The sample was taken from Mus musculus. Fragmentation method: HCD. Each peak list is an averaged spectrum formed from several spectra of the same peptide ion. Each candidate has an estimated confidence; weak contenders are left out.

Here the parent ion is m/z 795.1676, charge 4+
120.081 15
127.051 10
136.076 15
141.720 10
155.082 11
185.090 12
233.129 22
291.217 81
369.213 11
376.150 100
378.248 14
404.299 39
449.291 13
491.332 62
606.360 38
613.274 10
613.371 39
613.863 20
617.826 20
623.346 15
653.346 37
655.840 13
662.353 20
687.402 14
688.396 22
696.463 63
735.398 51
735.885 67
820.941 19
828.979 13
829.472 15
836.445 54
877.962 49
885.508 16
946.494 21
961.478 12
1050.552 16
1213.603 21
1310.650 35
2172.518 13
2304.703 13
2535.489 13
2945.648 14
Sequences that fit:
1) [+144.1021]-LPK[+144.1021]S[+79.9663]PPYTAFLGNLPYDVTEDSIK[+144.1021], 95%
Calculated monoisotopic mass: 3176.6412 Da
Explained intensity: 79%
From protein: Eukaryotic translation initiation factor 4B (Eif4b, Q8BGD9)
Residues: 90-113
Explained peaks:
  120.081 immonium F
  136.076 immonium Y
  291.217 y1
  376.150 internal PYD
  404.299 y2
  491.332 y3
  606.360 y4
  613.371 b9-H3PO4^2
  613.863 b9-H3PO4^2 13C
  617.826 b8-H2O^2
  653.346 b9-H2O^2
  655.840 y10^2
  662.353 b9^2
  696.463 b4-H3PO4
  735.398 y5
  735.885 b10^2
  820.941 b12^2
  828.979 b13-H3PO4^2
  829.472 b13-H3PO4^2 13C
  836.445 y6
  877.962 b13^2
  885.508 b14-H3PO4^2
  1050.552 y8
  1213.603 y9
  1310.650 y10